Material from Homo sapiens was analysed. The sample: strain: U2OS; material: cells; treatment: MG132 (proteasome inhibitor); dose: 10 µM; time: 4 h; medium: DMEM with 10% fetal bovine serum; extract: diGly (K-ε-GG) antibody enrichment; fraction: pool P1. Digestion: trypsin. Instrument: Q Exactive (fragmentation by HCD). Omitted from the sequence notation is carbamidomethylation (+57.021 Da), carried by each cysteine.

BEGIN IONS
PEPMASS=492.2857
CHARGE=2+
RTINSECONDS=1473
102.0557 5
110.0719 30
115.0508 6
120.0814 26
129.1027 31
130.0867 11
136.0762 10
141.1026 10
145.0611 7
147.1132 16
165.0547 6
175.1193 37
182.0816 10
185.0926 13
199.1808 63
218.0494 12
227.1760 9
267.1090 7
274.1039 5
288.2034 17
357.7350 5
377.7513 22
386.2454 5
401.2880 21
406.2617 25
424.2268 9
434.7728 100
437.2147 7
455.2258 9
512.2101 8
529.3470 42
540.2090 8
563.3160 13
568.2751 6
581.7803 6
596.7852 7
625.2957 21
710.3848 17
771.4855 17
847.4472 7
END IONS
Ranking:
1. DPK[+114.0429]QIIR (prob. 99%)
Explained intensity: 39% | Source protein: WW domain-binding protein 11 (WBP11, Q9Y2W2) | Residues: 49-55 | Neutral mass: 982.557 Da | Stretches of unproven order: none
Annotated peaks: {"y1": 175.1193, "a2": 185.0926, "y2": 288.2034, "y5^2+": 386.2454, "y3": 401.2880, "y6^2+": 434.7728, "b3-18": 437.2147, "b3": 455.2258, "y4": 529.3470, "y5": 771.4855}